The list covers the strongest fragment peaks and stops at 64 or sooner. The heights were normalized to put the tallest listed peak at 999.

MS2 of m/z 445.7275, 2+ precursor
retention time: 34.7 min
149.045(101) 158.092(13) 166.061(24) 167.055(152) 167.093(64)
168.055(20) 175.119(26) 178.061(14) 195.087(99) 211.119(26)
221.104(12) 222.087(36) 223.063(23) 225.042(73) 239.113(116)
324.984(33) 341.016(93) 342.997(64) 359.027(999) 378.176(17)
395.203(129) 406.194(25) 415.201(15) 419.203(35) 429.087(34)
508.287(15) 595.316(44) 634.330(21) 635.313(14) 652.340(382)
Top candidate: THGSLGYR
Posterior probability: 99%
Calculated mass: 889.4406 Da; Error: -0.2 ppm; Matched intensity: 30%; Backbone bonds with an ion: 5 of 7; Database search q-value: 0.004; Protein: Large ribosomal subunit protein uL30 (rpl30p, R9T536); Protein positions: 135-142; Precursor neutral mass: 889.440 Da; Order not fixed by the main ion series: T1-H2, G6-Y7
Fragment ions: 175.12: y1, 395.20: y3, 508.29: y4, 595.32: y5, 652.34: y6, 239.11: b2, 158.09: y1-NH3, 378.18: y3-NH3, 634.33: y6-H2O, 635.31: y6-NH3, 221.10: b2-H2O, 211.12: a2

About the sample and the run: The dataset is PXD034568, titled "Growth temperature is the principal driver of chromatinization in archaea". Experimental condition: organism: Methanomassiliicoccus luminyensis; strain: DSM 25720; material: cells; extract: whole cell extract; time: 10 days growth. The sample was digested using trypsin. Mass spectrometer: Q Exactive. Fragmentation method: HCD.